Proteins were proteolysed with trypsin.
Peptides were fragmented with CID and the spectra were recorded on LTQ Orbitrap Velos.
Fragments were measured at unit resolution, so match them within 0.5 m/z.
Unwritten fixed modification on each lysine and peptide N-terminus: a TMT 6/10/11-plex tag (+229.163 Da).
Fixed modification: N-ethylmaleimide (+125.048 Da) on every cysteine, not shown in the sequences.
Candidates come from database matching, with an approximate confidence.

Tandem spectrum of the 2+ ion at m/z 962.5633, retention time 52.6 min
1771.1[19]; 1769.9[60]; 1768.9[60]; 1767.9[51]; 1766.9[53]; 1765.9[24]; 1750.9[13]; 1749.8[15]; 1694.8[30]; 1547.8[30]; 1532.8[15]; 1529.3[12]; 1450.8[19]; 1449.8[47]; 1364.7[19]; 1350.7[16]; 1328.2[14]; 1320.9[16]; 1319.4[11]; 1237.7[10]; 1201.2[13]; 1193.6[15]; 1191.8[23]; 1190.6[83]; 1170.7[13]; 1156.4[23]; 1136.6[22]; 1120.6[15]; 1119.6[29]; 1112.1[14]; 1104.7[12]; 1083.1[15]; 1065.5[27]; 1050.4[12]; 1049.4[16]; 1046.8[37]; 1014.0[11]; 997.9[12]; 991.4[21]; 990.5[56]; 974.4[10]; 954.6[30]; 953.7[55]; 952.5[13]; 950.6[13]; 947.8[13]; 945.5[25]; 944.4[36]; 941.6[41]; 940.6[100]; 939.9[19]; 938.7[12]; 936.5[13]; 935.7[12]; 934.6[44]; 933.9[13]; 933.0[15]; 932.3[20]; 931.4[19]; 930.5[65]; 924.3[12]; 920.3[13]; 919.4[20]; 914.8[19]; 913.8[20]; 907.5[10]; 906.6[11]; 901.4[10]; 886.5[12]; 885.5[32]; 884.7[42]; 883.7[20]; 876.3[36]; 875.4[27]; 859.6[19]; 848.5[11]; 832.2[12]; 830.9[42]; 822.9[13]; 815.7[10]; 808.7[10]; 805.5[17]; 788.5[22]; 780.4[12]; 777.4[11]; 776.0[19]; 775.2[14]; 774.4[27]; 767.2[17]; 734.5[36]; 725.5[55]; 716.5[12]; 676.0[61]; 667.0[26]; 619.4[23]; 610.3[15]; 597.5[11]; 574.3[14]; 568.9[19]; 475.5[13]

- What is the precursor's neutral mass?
  Neutral mass = 2 × (m/z − 1.00728) = 1923.112 Da.

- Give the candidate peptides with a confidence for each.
  FKAEMATLVTQAR, firm

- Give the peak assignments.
  574.3 [y5], 676.0 [b8++], 725.5 [b9++], 734.5 [b2], 774.4 [y12++], 788.5 [b3-NH3 or y7], 805.5 [b3], 859.6 [y8], 906.6 [a4], 934.6 [b4], 935.7 [b4 isotope], 953.7 [precursor-H2O++], 990.5 [y9], 991.4 [y9 isotope], 1065.5 [b5], 1119.6 [y10], 1120.6 [y10 isotope], 1136.6 [b6], 1190.6 [y11], 1237.7 [b7], 1449.8 [b9], 1450.8 [b9 isotope], 1532.8 [b10-H2O], 1547.8 [y12]